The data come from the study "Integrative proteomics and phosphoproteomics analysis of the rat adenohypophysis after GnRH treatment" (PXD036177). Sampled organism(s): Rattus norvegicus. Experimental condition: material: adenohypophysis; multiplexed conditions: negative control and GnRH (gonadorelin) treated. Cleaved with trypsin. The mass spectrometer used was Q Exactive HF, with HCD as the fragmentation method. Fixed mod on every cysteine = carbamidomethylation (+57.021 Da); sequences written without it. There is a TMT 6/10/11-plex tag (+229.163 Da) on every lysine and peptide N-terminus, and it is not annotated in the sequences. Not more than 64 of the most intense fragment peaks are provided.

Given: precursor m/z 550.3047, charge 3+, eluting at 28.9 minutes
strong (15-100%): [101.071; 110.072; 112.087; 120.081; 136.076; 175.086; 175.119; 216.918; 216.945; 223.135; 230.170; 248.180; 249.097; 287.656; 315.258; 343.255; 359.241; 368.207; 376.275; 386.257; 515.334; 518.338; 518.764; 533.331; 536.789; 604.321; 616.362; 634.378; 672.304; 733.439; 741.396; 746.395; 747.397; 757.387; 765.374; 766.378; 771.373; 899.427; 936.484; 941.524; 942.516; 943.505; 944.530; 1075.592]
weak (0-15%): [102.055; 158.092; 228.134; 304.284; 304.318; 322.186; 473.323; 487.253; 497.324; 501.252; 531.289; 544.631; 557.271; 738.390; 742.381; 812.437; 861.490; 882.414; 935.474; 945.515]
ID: GVFTVQVDENRR - firm
Formula: C68[13C]4H118N21[15N]O22 | Calculated mass: 1647.8896 Da | Precursor error: +1.6 ppm | Intensity explained: 39% | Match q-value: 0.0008 | Observed mass: 1647.892 Da | Residues the ladder does not order: G1-V2, V7-D8, N10-R11
Peaks accounted for: y1 (175.119) | y3++ (223.135) | y4++ (287.656) | b2 (386.257) | b3 (533.331) | b4 (634.378) | b5 (733.439) | b6 (861.490) | b8 (1075.592) | y1-NH3 (158.092) | y4-NH3 (557.271) | y5-NH3 (672.304) | y6-NH3 (771.373) | y7-NH3 (899.427) | b4-H2O (616.362) | p-NH3+++ (544.631) | imm. Q (101.071) | imm. E (102.055) | imm. R-NH3 (112.087) | imm. F (120.081) | intact tag (230.170)